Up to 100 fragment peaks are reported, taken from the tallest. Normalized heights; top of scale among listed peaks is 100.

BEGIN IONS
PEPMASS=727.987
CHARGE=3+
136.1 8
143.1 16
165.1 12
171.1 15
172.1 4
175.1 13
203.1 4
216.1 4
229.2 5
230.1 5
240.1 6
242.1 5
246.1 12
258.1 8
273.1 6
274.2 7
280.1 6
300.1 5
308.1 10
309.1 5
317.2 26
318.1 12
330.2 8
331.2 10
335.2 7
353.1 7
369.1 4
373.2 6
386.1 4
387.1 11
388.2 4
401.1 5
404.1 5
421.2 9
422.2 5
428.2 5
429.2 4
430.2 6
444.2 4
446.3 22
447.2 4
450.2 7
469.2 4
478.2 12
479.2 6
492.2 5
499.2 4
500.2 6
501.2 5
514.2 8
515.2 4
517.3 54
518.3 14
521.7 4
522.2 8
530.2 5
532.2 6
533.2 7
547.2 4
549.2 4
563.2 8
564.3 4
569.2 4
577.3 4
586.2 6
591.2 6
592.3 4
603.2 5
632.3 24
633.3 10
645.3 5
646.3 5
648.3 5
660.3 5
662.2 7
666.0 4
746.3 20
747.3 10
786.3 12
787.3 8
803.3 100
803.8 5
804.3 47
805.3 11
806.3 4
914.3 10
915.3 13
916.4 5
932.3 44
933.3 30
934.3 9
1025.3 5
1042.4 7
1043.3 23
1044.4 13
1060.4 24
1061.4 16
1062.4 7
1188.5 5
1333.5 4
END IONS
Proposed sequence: AVFC[+57.0215]LGSDGSQQEGNDAEAAR
Conf.: 0.99
Other possibilities: -
Modifications: carbamidomethylation on C4
Formula: C87H136N28O36S
Bond coverage: 15 of 20
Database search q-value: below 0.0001
From protein: Transketolase-like (Tery_0721, Q118C1)
Taxon: Trichodesmium erythraeum
Precursor neutral mass: 2180.939 Da
Order not fixed by the main ion series: A1-V2, F3-C4, S7-S10
Identified fragments: 175.1 = y1, 246.1 = y2, 317.2 = y3, 446.3 = y4, 517.3 = y5, 632.3 = y6, 746.3 = y7, 803.3 = y8, 932.3 = y9, 1060.4 = y10, 1188.5 = y11, 171.1 = b2, 478.2 = b4, 591.2 = b5, 648.3 = b6, 428.2 = y4-H2O, 499.2 = y5-H2O, 500.2 = y5-NH3, 786.3 = y8-NH3, 914.3 = y9-H2O, 915.3 = y9-NH3, 143.1 = a2, 447.2 = y4 isotope, 518.3 = y5 isotope, 633.3 = y6 isotope, 747.3 = y7 isotope, 916.4 = y9-NH3 isotope, 1061.4 = y10 isotope

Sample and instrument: The biological source of the sample is Trichodesmium erythraeum IMS101. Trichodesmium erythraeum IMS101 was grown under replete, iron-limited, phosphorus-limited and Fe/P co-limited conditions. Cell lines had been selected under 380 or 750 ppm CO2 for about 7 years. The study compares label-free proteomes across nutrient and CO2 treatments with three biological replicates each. Sample conditions: strain: IMS101. Proteins were proteolysed with trypsin. Acquired on Orbitrap Fusion. MS2 resolution: low (0.5 m/z tolerance).